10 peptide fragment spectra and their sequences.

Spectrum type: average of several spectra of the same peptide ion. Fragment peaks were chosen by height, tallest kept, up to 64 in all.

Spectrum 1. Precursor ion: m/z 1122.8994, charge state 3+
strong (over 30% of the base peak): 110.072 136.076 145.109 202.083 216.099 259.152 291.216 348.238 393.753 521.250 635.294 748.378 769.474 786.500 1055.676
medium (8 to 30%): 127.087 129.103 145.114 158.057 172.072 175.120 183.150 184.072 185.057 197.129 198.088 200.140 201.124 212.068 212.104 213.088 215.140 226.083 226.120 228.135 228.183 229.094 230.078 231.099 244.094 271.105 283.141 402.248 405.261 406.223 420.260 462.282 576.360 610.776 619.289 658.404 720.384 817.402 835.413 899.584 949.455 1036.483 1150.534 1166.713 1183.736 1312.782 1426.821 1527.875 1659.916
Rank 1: (itraq4)-NFDNLSNSNSQITEMTNEQGVIPLREK(itraq4) 0.99
Calculated monoisotopic mass: 3365.6765 Da
Matched intensity: 70%
Stretches of unproven order: S10-M15, G20-V21, P23-L24
Annotated peaks: 145.11: tag ion; 184.07: int SN-H2O; 197.13: int IT-H2O; 198.09: int SQ-H2O; 200.14: int NL-CO; 201.12: int LS; 202.08: int SN; 213.09: int TE-H2O; 215.14: int IT; 216.10: int SQ; 226.08: int NE-H2O; 228.14: int NL; 230.08: int DN; 231.10: int TE; 244.09: int NE; 259.15: b1; 291.22: y1; 393.75: y5++; 402.25: y2-H2O; 406.22: b2; 420.26: y2; 521.25: b3; 576.36: y3; 635.29: b4; 720.38: a5; 748.38: b5; 769.47: y5-NH3; 786.50: y5; 817.40: b6-H2O; 835.41: b6; 899.58: y6; 949.46: b7; 1036.48: b8; 1055.68: y8; 1150.53: b9; 1166.71: y9-NH3; 1183.74: y9; 1312.78: y10; 1426.82: y11; 1527.88: y12

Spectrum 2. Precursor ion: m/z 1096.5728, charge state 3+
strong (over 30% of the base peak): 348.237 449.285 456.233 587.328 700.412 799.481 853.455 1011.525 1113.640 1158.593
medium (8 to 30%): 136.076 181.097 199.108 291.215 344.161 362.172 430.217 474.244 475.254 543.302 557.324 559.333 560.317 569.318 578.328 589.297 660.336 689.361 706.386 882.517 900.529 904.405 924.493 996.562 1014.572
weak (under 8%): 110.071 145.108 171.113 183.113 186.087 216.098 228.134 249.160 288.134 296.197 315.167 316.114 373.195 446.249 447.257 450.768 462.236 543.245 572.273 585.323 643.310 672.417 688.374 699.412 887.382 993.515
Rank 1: (itraq4)-NNTIIVTNVPTYLNAEDIFSAFQETGK(itraq4) 0.99
Calculated monoisotopic mass: 3286.6965 Da
Matched intensity: 88%
Stretches of unproven order: N1-N2, P10-I18
Annotated peaks: 136.08: imm. Y; 145.11: tag ion; 171.11: int PT-CO; 181.10: int PT-H2O; 186.09: int NA; 199.11: int PT; 216.10: int NT; 228.13: int LN; 291.22: y1; 315.17: int VTN; 316.11: int AED; 344.16: int PTY-H2O; 348.24: y2; 362.17: int PTY; 373.20: b2; 446.25: a3; 449.29: y3; 456.23: b3-H2O; 462.24: int YLNA; 474.24: b3; 475.25: int PTYL; 559.33: a4; 560.32: y4-H2O; 569.32: b4-H2O; 578.33: y4; 587.33: b4; 589.30: int PTYLN; 660.34: int PTYLNA; 672.42: a5; 688.37: y5-H2O; 689.36: y5-NH3; 700.41: b5; 706.39: y5; 799.48: b6; 853.46: y6; 882.52: b7-H2O; 900.53: b7; 924.49: y7; 993.52: y8-H2O; 996.56: b8-H2O; 1011.53: y8; 1014.57: b8; 1113.64: b9; 1158.59: y9

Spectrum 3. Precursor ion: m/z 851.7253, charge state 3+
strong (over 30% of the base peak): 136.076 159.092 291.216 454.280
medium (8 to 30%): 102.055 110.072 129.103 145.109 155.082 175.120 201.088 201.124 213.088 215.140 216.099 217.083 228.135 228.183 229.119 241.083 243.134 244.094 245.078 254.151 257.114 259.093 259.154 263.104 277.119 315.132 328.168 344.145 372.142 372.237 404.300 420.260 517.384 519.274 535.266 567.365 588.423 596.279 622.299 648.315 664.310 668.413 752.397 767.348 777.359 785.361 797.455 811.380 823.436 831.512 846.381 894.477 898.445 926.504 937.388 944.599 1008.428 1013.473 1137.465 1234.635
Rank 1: (itraq4)-NIM(ox)EEC(cam)AELDDFEETLYK(itraq4) 0.99
Calculated monoisotopic mass: 2552.1542 Da
Matched intensity: 42%
Stretches of unproven order: L9-F12
Annotated peaks: 102.06: imm. E; 136.08: imm. Y; 145.11: tag ion; 259.15: b1; 291.22: y1; 344.15: int LDD; 372.24: b2; 454.28: y2; 519.27: b3; 567.37: y3; 648.32: b4; 668.41: y4; 777.36: b5; 797.46: y5; 926.50: y6; 937.39: b6; 1008.43: b7; 1137.47: b8

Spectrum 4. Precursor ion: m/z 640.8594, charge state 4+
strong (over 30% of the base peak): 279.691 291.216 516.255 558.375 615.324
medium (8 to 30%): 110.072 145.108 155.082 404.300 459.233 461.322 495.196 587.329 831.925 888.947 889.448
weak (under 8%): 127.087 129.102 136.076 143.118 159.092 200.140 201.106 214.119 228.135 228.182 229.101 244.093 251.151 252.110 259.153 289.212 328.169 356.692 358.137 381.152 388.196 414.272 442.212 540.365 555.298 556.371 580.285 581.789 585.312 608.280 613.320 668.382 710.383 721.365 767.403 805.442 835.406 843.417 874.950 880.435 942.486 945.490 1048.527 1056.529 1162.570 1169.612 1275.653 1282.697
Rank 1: (itraq4)-NEAGVPMVNLLHNENIIPGIK(itraq4) 0.99
Calculated monoisotopic mass: 2559.4087 Da
Matched intensity: 88%
Stretches of unproven order: P6-M7
Annotated peaks: 110.07: imm. H; 127.09: int PG-CO; 145.11: tag ion; 155.08: int PG; 200.14: int NL-CO; 201.11: int PM-CO; 214.12: int VN; 228.14: int NL; 229.10: int PM; 244.09: int NE; 251.15: int LH; 252.11: int HN; 259.15: b1; 279.69: y4++; 291.22: y1; 328.17: int VPM; 358.14: int NEN; 381.15: int HNE; 388.20: b2; 404.30: y2; 442.21: int PMVN; 459.23: b3; 461.32: y3; 495.20: int HNEN; 516.26: b4; 540.37: y4-H2O; 555.30: int PMVNL; 558.38: y4; 587.33: a5; 615.32: b5; 668.38: int PMVNLL; 710.38: b12++; 767.40: b13++; 831.93: b14++; 843.42: b7; 880.44: b15-NH3++; 888.95: b15++; 889.45: b15++ iso1; 942.49: b8; 945.49: b16++; 1056.53: b9; 1169.61: b10; 1282.70: b11

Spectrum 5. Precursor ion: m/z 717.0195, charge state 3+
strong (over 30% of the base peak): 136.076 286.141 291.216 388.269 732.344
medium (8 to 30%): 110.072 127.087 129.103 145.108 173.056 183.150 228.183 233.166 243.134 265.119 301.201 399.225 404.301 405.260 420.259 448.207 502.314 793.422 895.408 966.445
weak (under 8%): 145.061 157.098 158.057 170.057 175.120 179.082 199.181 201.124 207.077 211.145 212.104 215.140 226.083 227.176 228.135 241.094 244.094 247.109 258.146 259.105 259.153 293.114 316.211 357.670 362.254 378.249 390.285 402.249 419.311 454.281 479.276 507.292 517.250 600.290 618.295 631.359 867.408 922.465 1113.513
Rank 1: (itraq4)-NSNGTNYAFIEYENPK(itraq4) 0.99
Calculated monoisotopic mass: 2148.0367 Da
Matched intensity: 57%
Stretches of unproven order: S2-G4, I10-Y12
Annotated peaks: 136.08: imm. Y; 145.11: tag ion; 212.10: int NP; 215.14: int IE-CO; 226.08: int EN-H2O; 241.09: int SNG-H2O; 243.13: int IE; 244.09: int EN; 259.11: int SNG; 259.15: b1; 265.12: int EY-CO; 291.22: y1; 293.11: int EY; 388.27: y2; 502.31: y3; 517.25: b4; 600.29: b5-H2O; 618.30: b5; 631.36: y4; 732.34: b6; 867.41: a7; 895.41: b7; 966.45: b8; 1113.51: b9

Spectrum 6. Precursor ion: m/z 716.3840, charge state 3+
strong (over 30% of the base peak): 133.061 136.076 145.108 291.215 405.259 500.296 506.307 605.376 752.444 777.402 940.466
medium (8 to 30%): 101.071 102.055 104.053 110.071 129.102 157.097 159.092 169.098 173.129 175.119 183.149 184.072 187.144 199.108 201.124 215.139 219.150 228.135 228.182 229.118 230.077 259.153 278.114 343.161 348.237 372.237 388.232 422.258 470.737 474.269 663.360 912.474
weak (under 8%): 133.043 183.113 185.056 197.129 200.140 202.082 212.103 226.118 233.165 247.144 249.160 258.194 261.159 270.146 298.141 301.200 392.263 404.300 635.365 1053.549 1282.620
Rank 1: (itraq4)-NIQYNYINDLFVTNK(itraq4) 0.99
Calculated monoisotopic mass: 2146.1302 Da
Matched intensity: 68%
Stretches of unproven order: N8-D9
Annotated peaks: 101.07: imm. Q; 136.08: imm. Y; 145.11: tag ion; 173.13: int VT-CO; 183.11: int VT-H2O; 200.14: int IN-CO; 201.12: int VT; 202.08: int ND-CO; 219.15: int FV-CO; 228.14: int IN; 229.12: int DL; 230.08: int ND; 233.17: int LF-CO; 247.14: int FV; 259.15: b1; 261.16: int LF; 278.11: int YN; 291.22: y1; 343.16: int IND; 372.24: b2; 388.23: y2-NH3; 405.26: y2; 500.30: b3; 506.31: y3; 605.38: y4; 635.37: a4; 663.36: b4; 752.44: y5; 777.40: b5; 912.47: a6; 940.47: b6; 1053.55: b7; 1282.62: b9

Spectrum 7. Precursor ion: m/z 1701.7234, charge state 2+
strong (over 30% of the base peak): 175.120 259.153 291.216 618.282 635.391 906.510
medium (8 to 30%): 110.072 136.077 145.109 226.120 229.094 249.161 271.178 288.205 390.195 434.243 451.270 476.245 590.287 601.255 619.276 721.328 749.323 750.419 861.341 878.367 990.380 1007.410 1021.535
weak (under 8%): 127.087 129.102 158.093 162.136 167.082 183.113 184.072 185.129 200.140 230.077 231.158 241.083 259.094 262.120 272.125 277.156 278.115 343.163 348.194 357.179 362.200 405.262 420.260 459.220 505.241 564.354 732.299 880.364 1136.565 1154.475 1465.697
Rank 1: (itraq4)-NMNNMEEFYNNNYDNNTDDGVDALYLR 0.99
Calculated monoisotopic mass: 3401.4323 Da
Matched intensity: 89%
Stretches of unproven order: Y9-D14, N15-T17, G20-V21
Annotated peaks: 136.08: imm. Y; 145.11: tag ion; 158.09: y1-NH3; 175.12: y1; 185.13: int AL; 229.09: int NN; 230.08: int DN; 231.16: a1; 241.08: int EE-H2O; 249.16: int LY-CO; 259.09: int EE; 259.15: b1; 271.18: y2-NH3; 272.13: int DGV; 277.16: int LY; 278.12: int YN; 288.21: y2; 343.16: int GVDA; 348.19: int ALY; 362.20: a2; 390.20: b2; 434.24: y3-NH3; 451.27: y3; 476.25: a3; 564.35: y4; 590.29: a4; 601.26: b4-NH3; 618.28: b4; 619.28: b4 iso1; 635.39: y5; 721.33: a5; 732.30: b5-NH3; 749.32: b5; 750.42: y6; 861.34: b6-NH3; 878.37: b6; 906.51: y8; 990.38: b7-NH3; 1007.41: b7; 1021.54: y9; 1136.57: y10; 1154.48: b8; 1465.70: y13

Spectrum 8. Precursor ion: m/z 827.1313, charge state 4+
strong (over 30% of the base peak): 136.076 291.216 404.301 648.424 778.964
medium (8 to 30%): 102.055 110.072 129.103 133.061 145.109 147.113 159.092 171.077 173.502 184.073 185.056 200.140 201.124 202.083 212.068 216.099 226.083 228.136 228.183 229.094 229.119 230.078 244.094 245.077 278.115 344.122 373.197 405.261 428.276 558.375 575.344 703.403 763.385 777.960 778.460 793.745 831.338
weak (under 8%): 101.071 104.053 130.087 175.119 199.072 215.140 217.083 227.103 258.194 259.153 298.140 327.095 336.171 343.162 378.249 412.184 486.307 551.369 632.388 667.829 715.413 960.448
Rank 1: (itraq4)-NNDDNNINDDNNINDDDIINNDPFLK(itraq4) 0.90
Calculated monoisotopic mass: 3304.4960 Da
Matched intensity: 27%
Stretches of unproven order: D3-N6, I7-D22
Annotated peaks: 145.11: tag ion; 259.15: b1; 291.22: y1; 343.16: int IND; 344.12: int DNN; 373.20: b2; 404.30: y2; 551.37: y3; 648.42: y4; 831.34: b6

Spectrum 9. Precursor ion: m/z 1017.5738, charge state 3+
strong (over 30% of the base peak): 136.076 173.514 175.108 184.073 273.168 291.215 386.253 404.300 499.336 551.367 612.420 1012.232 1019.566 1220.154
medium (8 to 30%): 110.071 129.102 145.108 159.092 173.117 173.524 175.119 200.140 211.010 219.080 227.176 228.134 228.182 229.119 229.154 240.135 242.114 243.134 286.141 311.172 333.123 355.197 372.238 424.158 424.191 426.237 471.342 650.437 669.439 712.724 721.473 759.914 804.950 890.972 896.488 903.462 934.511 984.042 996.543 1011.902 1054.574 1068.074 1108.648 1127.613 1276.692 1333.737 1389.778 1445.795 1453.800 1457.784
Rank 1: (itraq4)-QLLLGQFTLLFNPWNREDAVFLK(itraq4) 0.99
Calculated monoisotopic mass: 3049.6997 Da
Matched intensity: 51%
Stretches of unproven order: F7-N12, P13-D18
Annotated peaks: 145.11: tag ion; 159.09: imm. W; 227.18: int LL; 273.17: b1; 286.14: int DAV; 291.22: y1; 386.25: b2; 404.30: y2; 471.34: a3; 499.34: b3; 551.37: y3; 612.42: b4; 650.44: y4; 669.44: b5; 721.47: y5; 759.91: y11++; 1011.90: parent-NH3+++; 1012.23: parent-NH3+++ iso1; 1127.61: y17++; 1220.15: y19++; 1276.69: y20++; 1389.78: y22++

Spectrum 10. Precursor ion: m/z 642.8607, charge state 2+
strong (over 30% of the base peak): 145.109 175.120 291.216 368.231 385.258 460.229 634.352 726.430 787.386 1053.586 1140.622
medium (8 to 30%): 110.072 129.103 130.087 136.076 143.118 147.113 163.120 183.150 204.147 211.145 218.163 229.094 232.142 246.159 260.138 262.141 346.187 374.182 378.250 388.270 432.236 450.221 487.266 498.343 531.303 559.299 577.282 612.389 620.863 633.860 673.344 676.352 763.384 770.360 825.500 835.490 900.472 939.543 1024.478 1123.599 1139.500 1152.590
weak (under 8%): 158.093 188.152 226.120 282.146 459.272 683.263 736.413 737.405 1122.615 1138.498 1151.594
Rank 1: (itraq4)-SNNVNNIPLR 0.99
Calculated monoisotopic mass: 1283.7068 Da
Matched intensity: 55%
Stretches of unproven order: P8-L9
Annotated peaks: 145.11: tag ion; 158.09: y1-NH3; 175.12: y1; 183.15: int IP-CO; 204.15: a1; 211.15: int IP; 229.09: int NN; 232.14: b1; 346.19: b2; 368.23: y3-NH3; 385.26: y3; 432.24: a3; 460.23: b3; 498.34: y4; 531.30: a4; 559.30: b4; 612.39: y5; 633.86: parent-H2O++; 634.35: parent-NH3++; 673.34: b5; 726.43: y6; 770.36: b6-NH3; 787.39: b6; 825.50: y7; 900.47: b7; 939.54: y8; 1053.59: y9

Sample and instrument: The sample is from Plasmodium falciparum. Fragmentation method: HCD.